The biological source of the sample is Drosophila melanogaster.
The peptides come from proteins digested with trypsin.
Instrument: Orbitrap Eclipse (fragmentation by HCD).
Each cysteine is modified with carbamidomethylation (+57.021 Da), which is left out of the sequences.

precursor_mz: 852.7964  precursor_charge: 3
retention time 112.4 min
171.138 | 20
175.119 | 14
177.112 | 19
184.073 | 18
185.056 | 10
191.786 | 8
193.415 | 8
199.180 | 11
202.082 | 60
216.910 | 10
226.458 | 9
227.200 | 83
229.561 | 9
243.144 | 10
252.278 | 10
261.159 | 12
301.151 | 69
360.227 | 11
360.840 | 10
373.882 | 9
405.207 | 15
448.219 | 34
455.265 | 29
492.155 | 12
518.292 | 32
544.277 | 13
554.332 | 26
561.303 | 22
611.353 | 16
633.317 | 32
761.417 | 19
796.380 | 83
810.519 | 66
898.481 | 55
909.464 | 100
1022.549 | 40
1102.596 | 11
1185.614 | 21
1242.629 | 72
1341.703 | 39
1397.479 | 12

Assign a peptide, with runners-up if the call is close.
SNVFIVTPPFIVGYLIYDLTER (0.99)

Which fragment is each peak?
175.119 is y1, 184.073 is b2-H2O, 185.056 is b2-NH3, 202.082 is b2, 261.159 is internal-FI, 301.151 is b3, 360.227 is internal-VFI, 405.207 is y3, 448.219 is b4, 455.265 is internal-PPFI, 518.292 is y4, 544.277 is b5-NH3, 554.332 is internal-PPFIV, 561.303 is b5, 611.353 is internal-PPFIVG, 633.317 is y5, 761.417 is b7, 796.380 is y6, 898.481 is y15++, 909.464 is y7, 1022.549 is y8, 1102.596 is b10, 1185.614 is y9, 1242.629 is y10, 1341.703 is y11

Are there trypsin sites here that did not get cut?
The peptide contains none.

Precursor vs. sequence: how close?
Compared with the calculated m/z (852.7965), the error amounts to -0.1 ppm.

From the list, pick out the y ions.
y1, y3, y4, y5, y6, y7, y8, y9, y10, y11 and y15.